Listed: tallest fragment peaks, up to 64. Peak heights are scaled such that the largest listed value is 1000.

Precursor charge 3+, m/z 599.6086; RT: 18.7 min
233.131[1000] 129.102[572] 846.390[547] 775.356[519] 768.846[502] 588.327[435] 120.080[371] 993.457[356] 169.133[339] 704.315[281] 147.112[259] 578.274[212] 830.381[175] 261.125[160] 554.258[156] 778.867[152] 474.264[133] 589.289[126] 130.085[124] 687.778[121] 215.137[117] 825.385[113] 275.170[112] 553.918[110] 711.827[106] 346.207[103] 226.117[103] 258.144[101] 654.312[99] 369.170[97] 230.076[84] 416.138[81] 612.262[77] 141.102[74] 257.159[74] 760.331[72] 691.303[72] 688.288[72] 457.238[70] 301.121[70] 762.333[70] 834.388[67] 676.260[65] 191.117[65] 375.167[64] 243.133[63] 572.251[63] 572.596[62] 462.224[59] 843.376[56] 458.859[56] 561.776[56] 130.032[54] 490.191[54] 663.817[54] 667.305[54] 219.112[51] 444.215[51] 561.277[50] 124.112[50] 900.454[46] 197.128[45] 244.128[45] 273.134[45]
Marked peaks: 147.11 y1 +K; 275.17 y2 +Q; 346.21 y3 +A; 474.26 y4 +Q; 589.29 y5 +D; 704.32 y6 +D; 775.36 y7 +A; 846.39 y8 +A; 993.46 y9 +F; 561.28 y10++ +K; 654.31 y12++ +AD; 711.83 y13++ +D; 768.85 y14++ +N; 825.39 y15++ +I; 261.13 b2 +M(+15.99)I; 375.17 b3 +N; 490.19 b4 +D; 676.26 b6 +AD; 129.10 y1-H2O; 130.09 y1-NH3; 257.16 y2-H2O; 258.14 y2-NH3; 457.24 y4-NH3; 760.33 y14-NH3++; 197.13 b2-CH4SO; 612.26 b6-CH4SO; 233.13 a2; 578.27 p-CH4SO+++; 191.12 int(FA-CO); 219.11 int(FA); 230.08 int(ND); 244.13 int(DK); 416.14 int(NDAD); 120.08 imm(F); 561.78 y10++ isotope
Possible peptides:
#1 M(+15.99)INDADKFAADDQAQK (99%)
Chemical formula: C74H117N21O29S
Protein match: Endoplasmic reticulum chaperone BiP homolog (hsp-4, P20163)
Residues: 543-558
Protein's organism: Caenorhabditis elegans
Observed mass: 1795.804 Da
Order taken from the database: A5-D6

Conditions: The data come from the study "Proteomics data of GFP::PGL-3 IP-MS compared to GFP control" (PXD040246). The sample was prepared from Caenorhabditis elegans. Conditions of this sample: material: embryos; treatment: heat stress (26 °C); extract: GFP-Trap immunoprecipitation. Proteins were digested with trypsin. Acquisition details: instrument Orbitrap Exploris 480, fragmentation HCD.